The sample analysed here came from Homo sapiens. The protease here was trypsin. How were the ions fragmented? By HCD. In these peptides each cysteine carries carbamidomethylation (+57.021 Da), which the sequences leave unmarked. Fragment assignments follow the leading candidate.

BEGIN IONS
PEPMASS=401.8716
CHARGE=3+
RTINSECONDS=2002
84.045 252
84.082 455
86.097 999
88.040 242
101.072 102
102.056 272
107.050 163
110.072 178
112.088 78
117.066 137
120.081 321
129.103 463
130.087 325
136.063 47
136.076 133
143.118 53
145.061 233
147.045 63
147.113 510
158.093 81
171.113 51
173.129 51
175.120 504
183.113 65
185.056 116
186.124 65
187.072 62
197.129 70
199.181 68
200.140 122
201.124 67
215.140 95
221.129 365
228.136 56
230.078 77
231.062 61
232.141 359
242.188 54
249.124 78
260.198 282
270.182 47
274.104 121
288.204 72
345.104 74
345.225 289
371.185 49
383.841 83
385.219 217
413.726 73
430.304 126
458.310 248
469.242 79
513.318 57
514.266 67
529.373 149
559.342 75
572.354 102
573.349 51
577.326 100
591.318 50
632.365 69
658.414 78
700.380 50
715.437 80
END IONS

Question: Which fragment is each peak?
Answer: 86.097 immonium L/I; 147.113 y1; 129.103 y1-H2O; 84.082 immonium K-NH3; 221.129 a2; 130.087 y1-NH3; 120.081 immonium F; 260.198 y2; 102.056 immonium E; 84.045 immonium E-H2O; 88.040 immonium D; 385.219 y7²⁺; 110.072 immonium H; 215.140 y4-NH3²⁺; 469.242 y9-H2O²⁺; 249.124 b2; 413.726 y8²⁺; 632.365 y6; 242.188 y2-H2O

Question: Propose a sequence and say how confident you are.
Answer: TFEGHDASVLK, almost certain
Looks chimeric with: SGEVAVLK [z=2] - 145.061 b2; 274.104 b3; 430.304 y4; 529.373 y5; 658.414 y6; 715.437 y7